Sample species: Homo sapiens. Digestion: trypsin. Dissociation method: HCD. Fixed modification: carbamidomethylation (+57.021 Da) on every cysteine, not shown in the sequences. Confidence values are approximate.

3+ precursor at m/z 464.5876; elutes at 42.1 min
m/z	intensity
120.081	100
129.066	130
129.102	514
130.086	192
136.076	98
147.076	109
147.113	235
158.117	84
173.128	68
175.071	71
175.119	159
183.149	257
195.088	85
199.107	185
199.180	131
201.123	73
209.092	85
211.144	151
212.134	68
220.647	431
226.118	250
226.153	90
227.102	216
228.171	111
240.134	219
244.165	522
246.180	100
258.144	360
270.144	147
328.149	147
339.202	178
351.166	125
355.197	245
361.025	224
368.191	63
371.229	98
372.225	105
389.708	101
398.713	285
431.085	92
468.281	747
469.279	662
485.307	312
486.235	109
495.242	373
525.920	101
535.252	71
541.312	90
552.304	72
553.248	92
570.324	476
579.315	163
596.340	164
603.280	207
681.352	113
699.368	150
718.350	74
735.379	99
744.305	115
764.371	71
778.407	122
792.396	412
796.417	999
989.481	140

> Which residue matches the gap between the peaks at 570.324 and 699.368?
The difference is 129.044, which corresponds to glutamate (E), residue mass 129.043.

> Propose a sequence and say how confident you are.
- KEPIQPETPQPK, probability 0.99

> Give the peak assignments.
796.417 is y7, 468.281 is b4, 469.279 is y4, 244.165 is y2, 129.102 is y1-H2O, 570.324 is y5, 258.144 is b2, 398.713 is y7²⁺, 183.149 is internal PI-CO, 226.118 is internal QP, 355.197 is b3, 147.113 is y1, 240.134 is b2-H2O, 227.102 is internal EP, 130.086 is y1-NH3, 199.107 is internal TP, 339.202 is internal PIQ, 596.340 is b5, 579.315 is b5-NH3, 211.144 is internal PI, 699.368 is y6, 328.149 is internal PET, 778.407 is y7-H2O, 681.352 is y6-H2O, 372.225 is y3, 389.708 is y7-H2O²⁺, 226.153 is y2-H2O, 209.092 is internal EP-H2O

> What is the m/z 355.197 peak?
Peak at m/z 355.197, assigned b3: the first 3 residues (KEP), charge 1+.

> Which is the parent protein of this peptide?
DNA primase large subunit (PRIM2, P49643), residues 463 to 474.